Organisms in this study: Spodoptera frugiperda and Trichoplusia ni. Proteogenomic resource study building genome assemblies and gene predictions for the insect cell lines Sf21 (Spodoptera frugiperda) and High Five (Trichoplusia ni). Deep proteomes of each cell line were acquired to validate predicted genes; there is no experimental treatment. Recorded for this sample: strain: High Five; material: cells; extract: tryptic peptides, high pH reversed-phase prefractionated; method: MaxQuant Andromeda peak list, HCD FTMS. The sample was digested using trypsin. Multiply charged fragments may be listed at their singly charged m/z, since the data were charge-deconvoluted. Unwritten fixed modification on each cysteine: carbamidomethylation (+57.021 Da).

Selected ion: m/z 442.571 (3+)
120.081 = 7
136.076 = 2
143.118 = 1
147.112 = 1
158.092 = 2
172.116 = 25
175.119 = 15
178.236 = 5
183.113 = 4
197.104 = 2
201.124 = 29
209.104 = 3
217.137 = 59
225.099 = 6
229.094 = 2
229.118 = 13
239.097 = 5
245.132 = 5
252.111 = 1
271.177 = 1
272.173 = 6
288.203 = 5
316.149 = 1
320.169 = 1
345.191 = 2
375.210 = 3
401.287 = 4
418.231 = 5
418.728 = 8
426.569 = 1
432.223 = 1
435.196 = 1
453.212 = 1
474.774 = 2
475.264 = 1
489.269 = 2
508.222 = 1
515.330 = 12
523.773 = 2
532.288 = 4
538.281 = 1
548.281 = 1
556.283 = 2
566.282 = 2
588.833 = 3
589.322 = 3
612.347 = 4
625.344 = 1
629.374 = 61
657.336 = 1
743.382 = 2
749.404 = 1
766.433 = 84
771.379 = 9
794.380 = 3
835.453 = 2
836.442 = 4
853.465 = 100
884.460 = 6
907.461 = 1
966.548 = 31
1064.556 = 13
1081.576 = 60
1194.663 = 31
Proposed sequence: MLDLSHNNLLR, 0.60; or MLDLSHNNILR, 0.40
Measured neutral mass: 1324.691 Da
Peak labels (best match): y1 +R = 175.119; y2 +L = 288.203; y3 +L = 401.287; y4 +N = 515.330; y5 +N = 629.374; y6 +H = 766.433; y7 +S = 853.465; y8 +L = 966.548; y9 +D = 1081.576; y10 +L = 1194.663; b2 +ML = 245.132; y1-NH3 = 158.092; y2-NH3 = 271.177; y5-NH3 = 612.347; y6-NH3 = 749.404; y6-NH3^2 = 375.210; y7-H2O = 835.453; y7-NH3 = 836.442; y7-H2O^2 = 418.231; y8-H2O^2 = 474.774; y8-NH3^2 = 475.264; y9-NH3 = 1064.556; y9-H2O^2 = 532.288; y10-H2O^2 = 588.833; y10-NH3^2 = 589.322; a2 = 217.137; internal-LS-H2O = 183.113; internal-SH-CO = 197.104; internal-LS = 201.124; internal-SH = 225.099; internal-NN = 229.094; internal-LD = 229.118; internal-HN = 252.111; internal-DLS = 316.149; internal-DLSH = 453.212